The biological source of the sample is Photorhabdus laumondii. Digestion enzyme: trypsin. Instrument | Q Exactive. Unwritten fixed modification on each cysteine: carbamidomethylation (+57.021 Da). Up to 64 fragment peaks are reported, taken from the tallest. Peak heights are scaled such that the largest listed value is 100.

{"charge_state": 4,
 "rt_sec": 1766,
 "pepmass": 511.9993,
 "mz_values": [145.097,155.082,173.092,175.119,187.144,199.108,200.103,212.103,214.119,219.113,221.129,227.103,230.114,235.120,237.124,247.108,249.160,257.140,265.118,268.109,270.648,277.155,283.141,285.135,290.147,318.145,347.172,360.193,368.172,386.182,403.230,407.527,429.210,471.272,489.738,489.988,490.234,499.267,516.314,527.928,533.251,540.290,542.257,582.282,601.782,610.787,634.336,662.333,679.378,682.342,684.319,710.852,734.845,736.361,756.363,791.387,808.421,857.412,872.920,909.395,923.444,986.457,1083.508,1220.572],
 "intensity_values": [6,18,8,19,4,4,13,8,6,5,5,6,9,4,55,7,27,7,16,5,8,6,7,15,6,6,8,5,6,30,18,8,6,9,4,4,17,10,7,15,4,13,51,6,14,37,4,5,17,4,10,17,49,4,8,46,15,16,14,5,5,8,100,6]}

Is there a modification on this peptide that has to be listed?
No reportable modification.

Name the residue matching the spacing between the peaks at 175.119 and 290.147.
Here the gap is 115.028, a match for aspartate (D) with its residue mass of 115.027.

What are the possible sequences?
1. AGATYITFHPETSEHIDR (confidence 0.99)

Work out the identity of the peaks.
m/z 1083.508: y9
m/z 237.124: int(TY-CO)
m/z 542.257: y9++
m/z 734.845: y12++
m/z 791.387: y13++
m/z 610.787: y10++
m/z 386.182: int(TFH)
m/z 249.160: int(YI-CO)
m/z 175.119: y1
m/z 403.230: y3
m/z 155.082: int(AT-H2O)
m/z 490.234: y12+++
m/z 857.412: y7
m/z 265.118: int(TY)
m/z 527.928: y13+++
m/z 285.135: int(FH)
m/z 601.782: y10-H2O++
m/z 872.920: y14++
m/z 540.290: y4
m/z 200.103: b3
m/z 499.267: int(ITFH)
m/z 684.319: y11++
m/z 230.114: int(GAT)
m/z 407.527: y10+++
m/z 986.457: y8
m/z 173.092: int(AT)
m/z 212.103: int(GAT-H2O)
m/z 756.363: y6
m/z 270.648: y4++
m/z 257.140: int(FH-CO)
m/z 283.141: b4-H2O
m/z 247.108: int(TY-H2O)
m/z 277.155: int(YI)
m/z 582.282: y14+++
m/z 290.147: y2
m/z 1220.572: y10
m/z 145.097: int(AT-CO)
m/z 429.210: y7++
m/z 368.172: int(TFH-H2O)
m/z 227.103: int(PE)
m/z 923.444: y15++
m/z 235.120: int(HP)
m/z 533.251: y9-H2O++
m/z 199.108: int(PE-CO)

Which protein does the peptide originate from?
Ribulose-phosphate 3-epimerase (rpe, A0A6L9JNH3), residues 84 to 101.

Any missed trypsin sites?
There are none.

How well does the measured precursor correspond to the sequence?
The calculated m/z comes out at 511.9985, for an error of +1.5 ppm.